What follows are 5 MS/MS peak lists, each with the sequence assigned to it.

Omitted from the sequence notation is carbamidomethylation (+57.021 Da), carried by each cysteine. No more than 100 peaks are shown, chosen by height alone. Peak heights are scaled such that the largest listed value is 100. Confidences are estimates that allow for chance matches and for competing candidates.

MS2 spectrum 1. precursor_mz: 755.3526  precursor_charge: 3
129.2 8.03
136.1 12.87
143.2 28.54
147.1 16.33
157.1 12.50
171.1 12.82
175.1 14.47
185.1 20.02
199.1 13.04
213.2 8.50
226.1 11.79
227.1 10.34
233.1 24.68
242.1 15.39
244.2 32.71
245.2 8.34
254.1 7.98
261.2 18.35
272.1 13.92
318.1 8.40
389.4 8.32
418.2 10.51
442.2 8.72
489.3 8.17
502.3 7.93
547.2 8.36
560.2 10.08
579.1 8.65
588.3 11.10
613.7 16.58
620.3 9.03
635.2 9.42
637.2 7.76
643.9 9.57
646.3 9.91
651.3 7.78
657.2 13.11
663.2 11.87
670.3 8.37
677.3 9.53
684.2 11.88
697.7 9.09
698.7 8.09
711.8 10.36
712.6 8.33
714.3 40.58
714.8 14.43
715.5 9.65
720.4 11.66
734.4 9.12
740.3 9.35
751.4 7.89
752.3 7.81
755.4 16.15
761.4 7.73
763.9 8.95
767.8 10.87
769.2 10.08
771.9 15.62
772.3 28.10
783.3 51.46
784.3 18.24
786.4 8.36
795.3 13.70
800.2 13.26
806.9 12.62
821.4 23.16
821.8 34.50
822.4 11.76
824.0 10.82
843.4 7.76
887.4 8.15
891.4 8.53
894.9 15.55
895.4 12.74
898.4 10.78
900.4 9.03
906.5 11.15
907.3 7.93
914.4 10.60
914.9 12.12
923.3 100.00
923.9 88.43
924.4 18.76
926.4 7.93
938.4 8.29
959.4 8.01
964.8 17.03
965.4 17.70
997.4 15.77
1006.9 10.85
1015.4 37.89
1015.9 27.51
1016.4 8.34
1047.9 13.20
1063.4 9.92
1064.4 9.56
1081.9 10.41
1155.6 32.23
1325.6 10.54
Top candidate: GITM(+15.99)GFVDLMREDHVEQDR (confidence 0.99)
Assignments: 143.2 [a2] | 157.1 [y1-H2O] | 171.1 [b2] | 175.1 [y1] | 244.2 [a3] | 254.1 [b3-H2O] | 272.1 [b3 or y2-H2O] | 418.2 [y3] | 547.2 [y4] | 646.3 [y5] | 714.3 [y11++] | 771.9 [y12++] | 783.3 [y6] | 784.3 [y6 isotope] | 821.8 [y13++] | 894.9 [y14++] | 898.4 [y7] | 923.3 [y15++]

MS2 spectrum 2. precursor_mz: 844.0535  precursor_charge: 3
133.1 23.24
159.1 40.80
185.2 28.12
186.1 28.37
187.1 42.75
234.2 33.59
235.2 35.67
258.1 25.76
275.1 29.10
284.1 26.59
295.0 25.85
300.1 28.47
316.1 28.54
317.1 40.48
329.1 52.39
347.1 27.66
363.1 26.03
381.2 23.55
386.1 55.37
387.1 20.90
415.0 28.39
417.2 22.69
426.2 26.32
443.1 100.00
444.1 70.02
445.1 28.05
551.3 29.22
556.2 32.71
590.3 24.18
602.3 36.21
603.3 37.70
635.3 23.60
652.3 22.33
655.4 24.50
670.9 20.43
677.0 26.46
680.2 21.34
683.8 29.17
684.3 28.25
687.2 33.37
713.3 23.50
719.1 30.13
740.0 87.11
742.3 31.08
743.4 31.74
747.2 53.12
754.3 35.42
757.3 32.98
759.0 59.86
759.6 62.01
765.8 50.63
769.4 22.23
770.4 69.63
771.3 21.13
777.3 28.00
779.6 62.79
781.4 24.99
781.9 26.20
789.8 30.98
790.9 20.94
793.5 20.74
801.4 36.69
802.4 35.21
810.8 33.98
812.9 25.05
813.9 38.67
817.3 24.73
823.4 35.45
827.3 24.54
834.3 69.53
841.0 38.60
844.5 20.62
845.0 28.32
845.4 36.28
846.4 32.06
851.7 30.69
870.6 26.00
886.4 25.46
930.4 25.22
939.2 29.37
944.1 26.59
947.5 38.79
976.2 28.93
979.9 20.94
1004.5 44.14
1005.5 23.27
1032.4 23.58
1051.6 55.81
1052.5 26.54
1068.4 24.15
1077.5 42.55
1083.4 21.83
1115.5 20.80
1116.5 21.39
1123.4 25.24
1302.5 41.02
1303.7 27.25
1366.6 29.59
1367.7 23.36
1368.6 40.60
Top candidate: EGCGGLWEQFPHQGIGPEGIM(+15.99)SK (confidence 0.99)
Assignments: 159.1 [imm(W)] | 187.1 [b2] | 234.2 [y2] | 347.1 [b3] | 363.1 [y3-H2O] | 381.2 [y3] | 551.3 [y5] | 635.3 [y12++] | 680.2 [y6] | 683.8 [y13++] | 757.3 [y14++] | 777.3 [y7] | 834.3 [y8] | 886.4 [y16++] | 930.4 [y9-NH3] | 947.5 [y9] | 1004.5 [y10] | 1005.5 [y10 isotope] | 1366.6 [y13] | 1367.7 [y13 isotope]

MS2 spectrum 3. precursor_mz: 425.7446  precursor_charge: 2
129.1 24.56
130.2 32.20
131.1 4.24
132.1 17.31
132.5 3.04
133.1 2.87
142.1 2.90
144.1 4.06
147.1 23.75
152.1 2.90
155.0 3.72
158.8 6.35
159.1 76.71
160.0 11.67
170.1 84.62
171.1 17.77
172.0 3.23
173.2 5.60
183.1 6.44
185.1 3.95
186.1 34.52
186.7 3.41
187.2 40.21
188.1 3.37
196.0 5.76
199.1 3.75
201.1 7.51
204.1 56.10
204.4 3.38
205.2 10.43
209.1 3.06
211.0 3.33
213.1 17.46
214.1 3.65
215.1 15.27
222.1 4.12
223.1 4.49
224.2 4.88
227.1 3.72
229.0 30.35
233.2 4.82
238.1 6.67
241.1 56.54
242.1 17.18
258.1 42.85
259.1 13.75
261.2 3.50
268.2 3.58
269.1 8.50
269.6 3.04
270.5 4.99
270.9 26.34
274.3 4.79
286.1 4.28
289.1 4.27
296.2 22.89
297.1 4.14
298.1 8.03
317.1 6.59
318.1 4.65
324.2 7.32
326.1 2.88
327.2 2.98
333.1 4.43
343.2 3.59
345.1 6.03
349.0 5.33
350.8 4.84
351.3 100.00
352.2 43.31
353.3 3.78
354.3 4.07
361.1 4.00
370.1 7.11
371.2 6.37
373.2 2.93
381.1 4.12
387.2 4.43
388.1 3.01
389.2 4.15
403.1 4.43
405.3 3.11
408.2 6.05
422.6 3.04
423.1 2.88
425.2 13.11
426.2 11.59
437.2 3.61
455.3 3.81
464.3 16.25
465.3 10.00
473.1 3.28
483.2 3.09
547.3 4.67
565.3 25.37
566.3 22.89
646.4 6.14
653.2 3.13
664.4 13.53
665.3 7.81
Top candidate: WVTIFGK (confidence 0.99)
Assignments: 129.1 [y1-H2O] | 147.1 [y1] | 186.1 [y2-H2O] | 204.1 [y2] | 258.1 [a2] | 268.2 [b2-H2O] | 286.1 [b2] | 351.3 [y3] | 387.2 [b3] | 464.3 [y4] | 547.3 [y5-H2O] | 565.3 [y5] | 646.4 [y6-H2O] | 664.4 [y6]

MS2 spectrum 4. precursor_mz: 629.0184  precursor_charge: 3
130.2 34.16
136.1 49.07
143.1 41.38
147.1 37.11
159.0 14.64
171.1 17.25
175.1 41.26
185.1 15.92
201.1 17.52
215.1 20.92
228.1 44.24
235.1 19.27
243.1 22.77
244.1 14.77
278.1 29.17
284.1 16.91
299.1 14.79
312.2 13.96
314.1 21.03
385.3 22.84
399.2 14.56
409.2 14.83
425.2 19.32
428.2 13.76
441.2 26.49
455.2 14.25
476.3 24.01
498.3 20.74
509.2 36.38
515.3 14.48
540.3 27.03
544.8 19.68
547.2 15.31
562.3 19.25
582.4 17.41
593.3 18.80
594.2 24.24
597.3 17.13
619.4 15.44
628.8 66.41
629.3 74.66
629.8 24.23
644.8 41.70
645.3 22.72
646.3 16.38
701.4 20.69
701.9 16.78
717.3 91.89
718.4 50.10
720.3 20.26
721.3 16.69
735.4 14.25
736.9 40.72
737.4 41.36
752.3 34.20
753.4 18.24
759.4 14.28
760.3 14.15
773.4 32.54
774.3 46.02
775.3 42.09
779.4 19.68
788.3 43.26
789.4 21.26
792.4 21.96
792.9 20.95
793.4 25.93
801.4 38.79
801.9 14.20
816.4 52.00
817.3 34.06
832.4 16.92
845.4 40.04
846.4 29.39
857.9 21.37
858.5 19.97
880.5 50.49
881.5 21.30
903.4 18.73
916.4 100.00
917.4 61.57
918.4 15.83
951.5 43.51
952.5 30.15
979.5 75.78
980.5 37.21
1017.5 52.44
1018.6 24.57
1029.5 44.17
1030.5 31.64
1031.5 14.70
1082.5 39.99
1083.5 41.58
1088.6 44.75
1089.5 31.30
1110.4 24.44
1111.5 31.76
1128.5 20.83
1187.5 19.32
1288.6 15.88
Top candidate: GILEALTVAHQNNVIHR (confidence 0.99)
Assignments: 143.1 [a2] | 171.1 [b2] | 175.1 [y1] | 284.1 [b3] | 312.2 [y2] | 385.3 [a4] | 399.2 [b8++] | 425.2 [y3] | 509.2 [y8++] | 544.8 [y9++] | 594.2 [y10++] | 597.3 [b6] | 644.8 [y11++] | 701.4 [y12++] | 735.4 [y6-NH3] | 736.9 [y13++] | 752.3 [y6] | 753.4 [y6 isotope] | 801.4 [y14++] | 857.9 [y15++] | 880.5 [y7] | 881.5 [y7 isotope] | 1017.5 [y8] | 1018.6 [y8 isotope] | 1088.6 [y9] | 1089.5 [y9 isotope] | 1187.5 [y10] | 1288.6 [y11]

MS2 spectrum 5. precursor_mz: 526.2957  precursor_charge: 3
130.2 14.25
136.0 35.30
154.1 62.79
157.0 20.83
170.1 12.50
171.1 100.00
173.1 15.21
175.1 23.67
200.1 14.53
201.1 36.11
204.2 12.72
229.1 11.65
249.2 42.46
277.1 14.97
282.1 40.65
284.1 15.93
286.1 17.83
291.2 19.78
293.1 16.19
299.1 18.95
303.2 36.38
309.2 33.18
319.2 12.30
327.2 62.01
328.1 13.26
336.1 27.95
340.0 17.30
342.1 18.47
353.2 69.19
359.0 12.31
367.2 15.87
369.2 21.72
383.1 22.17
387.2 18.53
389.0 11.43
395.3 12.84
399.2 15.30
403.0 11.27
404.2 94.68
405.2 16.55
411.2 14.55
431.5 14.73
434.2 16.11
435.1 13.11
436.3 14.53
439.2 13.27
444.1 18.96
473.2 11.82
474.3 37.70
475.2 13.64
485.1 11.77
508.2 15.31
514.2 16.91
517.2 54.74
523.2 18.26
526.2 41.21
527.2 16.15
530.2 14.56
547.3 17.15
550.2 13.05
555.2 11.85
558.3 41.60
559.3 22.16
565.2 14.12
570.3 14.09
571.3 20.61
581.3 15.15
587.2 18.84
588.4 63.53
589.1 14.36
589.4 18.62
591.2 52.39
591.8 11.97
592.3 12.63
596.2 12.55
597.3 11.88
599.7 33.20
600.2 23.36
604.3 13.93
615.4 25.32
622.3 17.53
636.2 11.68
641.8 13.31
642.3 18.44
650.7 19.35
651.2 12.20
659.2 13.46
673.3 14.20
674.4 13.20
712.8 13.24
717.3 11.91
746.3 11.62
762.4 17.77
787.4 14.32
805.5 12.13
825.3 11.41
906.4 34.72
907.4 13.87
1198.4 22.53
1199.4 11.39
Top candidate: YIPPSIGSGFGALGLK (confidence 0.90)
Assignments: 136.0 [imm(Y)] | 249.2 [a2] | 277.1 [b2] | 299.1 [y3-H2O] | 353.2 [y7++] | 558.3 [y6 or b5] | 659.2 [b14++] | 762.4 [y8] | 906.4 [y10] | 907.4 [y10 isotope]

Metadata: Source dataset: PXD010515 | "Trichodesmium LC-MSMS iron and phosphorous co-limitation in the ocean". Species of origin: Trichodesmium erythraeum IMS101. Sample details: strain: IMS101. Digestion enzyme: trypsin. The instrument used was Orbitrap Fusion. Low-resolution MS/MS; allow 0.5 m/z on fragment masses.